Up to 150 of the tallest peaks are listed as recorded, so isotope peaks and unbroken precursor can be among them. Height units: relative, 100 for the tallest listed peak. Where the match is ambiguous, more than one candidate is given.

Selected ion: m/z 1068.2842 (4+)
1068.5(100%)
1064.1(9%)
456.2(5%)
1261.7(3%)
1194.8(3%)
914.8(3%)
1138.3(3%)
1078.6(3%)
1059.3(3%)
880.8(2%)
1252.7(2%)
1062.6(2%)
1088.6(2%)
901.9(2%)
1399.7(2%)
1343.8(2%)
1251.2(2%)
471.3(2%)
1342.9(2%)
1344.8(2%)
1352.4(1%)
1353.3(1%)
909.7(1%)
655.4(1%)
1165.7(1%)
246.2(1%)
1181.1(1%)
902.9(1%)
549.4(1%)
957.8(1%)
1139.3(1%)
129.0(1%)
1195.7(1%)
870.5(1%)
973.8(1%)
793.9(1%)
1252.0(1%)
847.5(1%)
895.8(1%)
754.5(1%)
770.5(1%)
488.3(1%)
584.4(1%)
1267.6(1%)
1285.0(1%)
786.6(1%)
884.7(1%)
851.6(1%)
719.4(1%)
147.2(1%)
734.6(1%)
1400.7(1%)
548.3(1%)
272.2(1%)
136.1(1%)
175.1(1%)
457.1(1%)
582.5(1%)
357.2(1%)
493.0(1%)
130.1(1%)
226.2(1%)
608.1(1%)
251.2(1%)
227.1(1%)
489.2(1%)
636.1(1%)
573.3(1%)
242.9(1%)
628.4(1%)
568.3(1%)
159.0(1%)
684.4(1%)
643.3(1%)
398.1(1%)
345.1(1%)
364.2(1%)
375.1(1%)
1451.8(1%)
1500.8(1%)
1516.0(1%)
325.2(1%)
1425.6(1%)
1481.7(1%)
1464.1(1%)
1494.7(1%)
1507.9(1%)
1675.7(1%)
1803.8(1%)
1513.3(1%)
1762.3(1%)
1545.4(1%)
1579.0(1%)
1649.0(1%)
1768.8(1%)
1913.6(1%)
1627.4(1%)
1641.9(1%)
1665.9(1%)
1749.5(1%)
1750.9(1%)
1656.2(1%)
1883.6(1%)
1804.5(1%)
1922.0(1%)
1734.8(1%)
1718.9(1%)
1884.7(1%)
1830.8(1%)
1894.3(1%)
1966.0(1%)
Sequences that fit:
1) RLSNPPVENSSYKNDDDEDVIILEENSTPKPAVDLEVK via the M+1 peak (prob. 0.85)
2) other (prob. 0.15)
Calculated monoisotopic mass: 4268.0972 Da; Precursor neutral mass: 4269.108 Da (M+1 peak)
Fragment assignments: Y immonium (136.1), y(1) (147.2), y(2) (246.2), y(3) (375.1), b(4) (471.3), y(4) (488.3), b(5) (568.3), y(6)-18 (684.4), b(14)^2+ (793.9), b(15)^2+ (851.6), y(8) (870.5), y(10)-17 (1078.6), b(20)^2+ (1138.3), b(21)^2+ (1194.8), b(22)^2+ (1251.2), b(34)^3+ (1261.7), y(23)^2+ (1285.0), y(25)^2+ (1399.7)

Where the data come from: Species: Mus musculus. Experimental condition: strain: TX1072 female embryonic stem cell line or derived clone; material: embryonic stem cell nuclear extract; extract: anti-FLAG immunoprecipitation, on-bead digest. Protein digestion was performed with trypsin. MS/MS on Orbitrap Fusion, fragmentation by HCD. Fragments were measured at unit resolution, so match them within 0.5 m/z.